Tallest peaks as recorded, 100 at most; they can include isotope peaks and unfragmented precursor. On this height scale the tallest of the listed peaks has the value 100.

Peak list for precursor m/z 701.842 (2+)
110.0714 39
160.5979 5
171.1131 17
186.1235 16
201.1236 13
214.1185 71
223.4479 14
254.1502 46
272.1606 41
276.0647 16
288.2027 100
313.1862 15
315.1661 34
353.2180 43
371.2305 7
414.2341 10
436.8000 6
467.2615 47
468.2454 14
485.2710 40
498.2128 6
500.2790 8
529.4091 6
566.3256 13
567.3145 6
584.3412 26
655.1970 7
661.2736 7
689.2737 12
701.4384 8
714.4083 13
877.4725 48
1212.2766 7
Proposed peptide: C[Carbamidomethyl]DIHYLTPDLR [0.99]
Modified residues: carbamidomethylation on C1; Elemental formula: C61H95N17O19S; Share of listed intensity explained: 32%; Bond coverage: 5 of 10; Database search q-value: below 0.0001; Precursor neutral mass: 1401.669 Da
Peak annotations: 110.0714 immonium H | 276.0647 b2 | 288.2027 y2 | 500.2790 y4 | 661.2736 a5 | 689.2737 b5 | 714.4083 y6 | 877.4725 y7

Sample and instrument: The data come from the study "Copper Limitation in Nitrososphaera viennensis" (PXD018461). Origin (species): Nitrososphaera viennensis EN76. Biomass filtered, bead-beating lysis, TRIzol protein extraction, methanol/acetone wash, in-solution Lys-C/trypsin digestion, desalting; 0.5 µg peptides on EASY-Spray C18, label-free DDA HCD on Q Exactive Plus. Enzyme: trypsin. The peptides were measured on Q Exactive Plus. Charge deconvolution was applied to those fragments whose charge was readable.